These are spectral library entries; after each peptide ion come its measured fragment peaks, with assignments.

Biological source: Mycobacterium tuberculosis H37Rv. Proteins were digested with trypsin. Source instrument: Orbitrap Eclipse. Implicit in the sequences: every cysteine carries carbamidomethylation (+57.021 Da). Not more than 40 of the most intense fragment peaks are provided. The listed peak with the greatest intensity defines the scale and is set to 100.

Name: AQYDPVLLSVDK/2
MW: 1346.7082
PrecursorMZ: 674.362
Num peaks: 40
120.08 5
129.10 7 y1-H2O
136.08 14 imm Y
166.05 16
169.13 7
175.12 6
181.66 6
183.08 46 b2-NH3
200.10 75 b2
216.10 5
221.13 6
262.14 8 y2
310.21 9 PVL internal
361.21 5 y3
363.17 6 b3
423.30 7 PVLL internal
425.24 6 DPVL internal
430.23 15 y4-H2O
435.77 11 y8^2
448.24 29 y4
461.17 5 b4-NH3
510.33 5 PVLLS internal
549.80 5
561.33 20 y5
588.31 9
616.34 6
629.84 8 y11-H2O^2
701.39 8
724.43 6
773.48 6 y7
806.41 10
870.53 100 y8
877.44 9
882.50 5
887.49 7
985.56 42 y9
1045.56 5
1098.59 8
1148.62 79 y10
1259.65 6 y11-NH3
ID confidence: 99%

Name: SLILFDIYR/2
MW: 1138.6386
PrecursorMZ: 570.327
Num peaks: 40
119.08 10
120.08 18 imm F
123.08 7
124.89 6
126.26 6
126.98 6
129.10 8
131.99 7
133.06 24
136.07 10 imm Y
143.29 7
154.12 11
159.52 8
171.15 23
173.13 38 a2
175.12 16 y1
181.66 45
185.16 13
187.80 8
193.29 8
199.18 14
201.12 21 b2
323.23 24
341.24 10
342.20 10
360.20 8
369.13 94
374.74 11
382.15 9
383.14 100
383.26 23
397.16 9
411.18 11
451.26 12 y3
471.24 11
534.09 9
566.29 10 y4
713.35 48 y5
826.43 53 y6
939.51 25 y7
ID confidence: 99%

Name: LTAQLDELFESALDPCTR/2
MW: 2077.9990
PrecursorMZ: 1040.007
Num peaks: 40
158.26 6
172.87 6
181.66 34
194.43 7
198.40 6
243.98 8
340.16 7
341.15 10
354.21 7
358.16 8 LDE internal
414.24 8 b4
428.32 8
440.21 12
491.24 10
533.25 100 y4
570.78 9
599.31 8
648.29 14 y5
737.37 10
754.38 9
797.39 11
806.41 16
832.41 9 y7
836.44 20
919.43 14 y8
950.47 14
967.51 11
975.52 12
1031.51 12
1048.49 17 y9
1140.55 17
1195.21 8
1195.55 36 y10
1253.63 26
1258.63 30
1259.67 9
1308.63 16 y11
1381.69 12
1552.69 9 y13
1582.23 10
ID confidence: 99%

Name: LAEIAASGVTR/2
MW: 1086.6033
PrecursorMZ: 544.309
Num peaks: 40
110.07 3
120.08 5
129.10 6
136.08 3
141.07 4
147.11 4
157.13 30 a2
169.06 4
175.12 17 y1
181.66 10
185.13 36 b2
186.09 6
197.13 6
201.09 8 AE internal
203.12 4
210.03 5
215.14 7 EI-CO internal
243.13 5 EI internal
297.12 4
314.17 35 b3
323.13 4
385.21 4 AEIA internal
399.26 5
432.26 10 y4
442.25 4
483.85 4
518.29 10
519.29 28 y5
589.33 32
590.33 57 y6
661.24 6
661.36 100 y7
702.41 22
773.45 17
774.45 54 y8
858.44 8
885.48 5 y9-H2O
901.51 6
903.49 34 y9
974.52 15 y10
ID confidence: 99%